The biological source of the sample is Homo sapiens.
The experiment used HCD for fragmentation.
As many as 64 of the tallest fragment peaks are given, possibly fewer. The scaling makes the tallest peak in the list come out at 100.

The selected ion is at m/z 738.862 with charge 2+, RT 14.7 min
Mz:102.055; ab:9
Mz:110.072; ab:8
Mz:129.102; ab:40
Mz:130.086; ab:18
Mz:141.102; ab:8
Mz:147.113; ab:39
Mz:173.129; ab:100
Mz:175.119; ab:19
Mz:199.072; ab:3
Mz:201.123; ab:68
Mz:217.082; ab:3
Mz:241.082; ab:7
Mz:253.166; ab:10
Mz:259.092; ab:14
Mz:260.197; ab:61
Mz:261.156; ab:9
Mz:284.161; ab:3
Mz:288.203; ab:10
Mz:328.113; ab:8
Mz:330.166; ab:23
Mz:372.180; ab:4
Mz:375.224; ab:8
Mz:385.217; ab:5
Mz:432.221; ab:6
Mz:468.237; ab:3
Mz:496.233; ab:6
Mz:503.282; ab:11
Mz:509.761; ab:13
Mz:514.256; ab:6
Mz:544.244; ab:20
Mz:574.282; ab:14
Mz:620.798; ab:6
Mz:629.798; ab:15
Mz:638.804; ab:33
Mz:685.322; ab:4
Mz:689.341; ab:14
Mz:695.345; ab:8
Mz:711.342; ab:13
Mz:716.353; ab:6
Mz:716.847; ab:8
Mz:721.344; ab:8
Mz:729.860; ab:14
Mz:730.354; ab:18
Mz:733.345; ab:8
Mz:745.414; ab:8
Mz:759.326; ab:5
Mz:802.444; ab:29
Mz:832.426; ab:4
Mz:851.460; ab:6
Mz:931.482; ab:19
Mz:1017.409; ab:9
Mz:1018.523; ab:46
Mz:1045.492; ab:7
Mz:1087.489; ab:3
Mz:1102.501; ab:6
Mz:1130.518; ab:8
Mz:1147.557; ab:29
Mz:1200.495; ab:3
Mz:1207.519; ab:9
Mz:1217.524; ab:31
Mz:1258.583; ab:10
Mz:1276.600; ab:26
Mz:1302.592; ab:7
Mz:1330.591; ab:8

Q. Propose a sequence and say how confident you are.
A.
1. SLEESEGNKQDLK (99%)

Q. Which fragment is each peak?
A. 102.055 (immonium E), 129.102 (y(1)-H2O), 130.086 (y(1)-NH3), 147.113 (y(1)), 173.129 (a(2)), 199.072 (internal-ES-H2O), 201.123 (b(2)), 217.082 (internal-ES), 241.082 (internal-EE-H2O), 259.092 (internal-EE), 260.197 (y(2)), 330.166 (b(3)), 375.224 (y(3)), 503.282 (y(4)), 509.761 (y(9)^2), 574.282 (y(10)^2), 629.798 (y(11)-H2O^2), 638.804 (y(11)^2), 695.345 (y(12)^2), 729.860 (p-H2O^2), 730.354 (p-NH3^2), 745.414 (y(6)), 802.444 (y(7)), 931.482 (y(8)), 1018.523 (y(9)), 1102.501 (b(10)), 1147.557 (y(10)), 1200.495 (b(11)-NH3), 1217.524 (b(11)), 1258.583 (y(11)-H2O), 1276.600 (y(11))